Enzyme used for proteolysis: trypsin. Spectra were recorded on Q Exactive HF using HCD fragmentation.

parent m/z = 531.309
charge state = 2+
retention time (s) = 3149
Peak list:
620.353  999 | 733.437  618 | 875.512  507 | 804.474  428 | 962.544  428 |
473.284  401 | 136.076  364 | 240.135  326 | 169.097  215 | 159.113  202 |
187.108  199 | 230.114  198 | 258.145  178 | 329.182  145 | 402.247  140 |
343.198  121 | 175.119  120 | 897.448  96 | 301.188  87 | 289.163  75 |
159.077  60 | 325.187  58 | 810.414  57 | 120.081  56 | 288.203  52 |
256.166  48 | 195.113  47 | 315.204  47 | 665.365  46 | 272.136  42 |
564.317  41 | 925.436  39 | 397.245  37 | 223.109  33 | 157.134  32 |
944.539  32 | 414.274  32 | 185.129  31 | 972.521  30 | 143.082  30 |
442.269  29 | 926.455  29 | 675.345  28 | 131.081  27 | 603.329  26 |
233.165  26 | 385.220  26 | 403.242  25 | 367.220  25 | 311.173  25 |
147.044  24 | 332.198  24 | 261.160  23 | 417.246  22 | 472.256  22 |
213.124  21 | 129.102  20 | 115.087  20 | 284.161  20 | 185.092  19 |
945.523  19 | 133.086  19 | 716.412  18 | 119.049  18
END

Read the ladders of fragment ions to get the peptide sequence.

Precursor: m/z 531.309; charge: 2+; neutral mass: 1060.603 Da.

Starting from water plus a proton (19.018), the y series reads from the C-terminus:
y1 175.119: +156.101 = R
y2 289.163: +114.044 = N
y3 402.247: +113.084 = L/I
y4 473.284: +71.037 = A
y5 620.353: +147.069 = F
y6 733.437: +113.084 = L/I
y7 804.474: +71.037 = A
y8 875.512: +71.038 = A
y9 962.544: +87.032 = S
MH+ minus the last y ion: 99.07 = V

b series, N-terminal end first, starting from the mass of a proton (1.007):
b2 187.108: +186.101 = a gap consistent with S + V
b3 258.145: +71.037 = A
b4 329.182: +71.037 = A
b5 442.269: +113.087 = L/I

It matches VSAALFALNR, which is 1060.603 Da by calculation. Note that the steps do not separate L from I.

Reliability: confident, 99%
Labelled peaks:
m/z 175.119: y1
m/z 289.163: y2
m/z 402.247: y3
m/z 473.284: y4
m/z 620.353: y5
m/z 733.437: y6
m/z 367.220: y6²⁺
m/z 804.474: y7
m/z 875.512: y8
m/z 962.544: y9
m/z 187.108: b2
m/z 258.145: b3
m/z 329.182: b4
m/z 442.269: b5
m/z 272.136: y2-NH3
m/z 385.220: y3-NH3
m/z 603.329: y5-NH3
m/z 716.412: y6-NH3
m/z 944.539: y9-H2O
m/z 945.523: y9-NH3
m/z 169.097: b2-H2O
m/z 240.135: b3-H2O
m/z 311.173: b4-H2O
m/z 159.113: a2
m/z 301.188: a4
m/z 414.274: a5
m/z 115.087: AA-CO internal
m/z 131.081: SA-CO internal
m/z 143.082: AA internal
m/z 157.134: AL-CO internal
m/z 159.077: SA internal
m/z 185.129: AL internal
m/z 230.114: SAA internal
m/z 233.165: LF-CO internal
m/z 256.166: AAL internal
m/z 261.160: LF internal
m/z 332.198: ALF internal
m/z 343.198: SAAL internal
m/z 120.081: Imm-F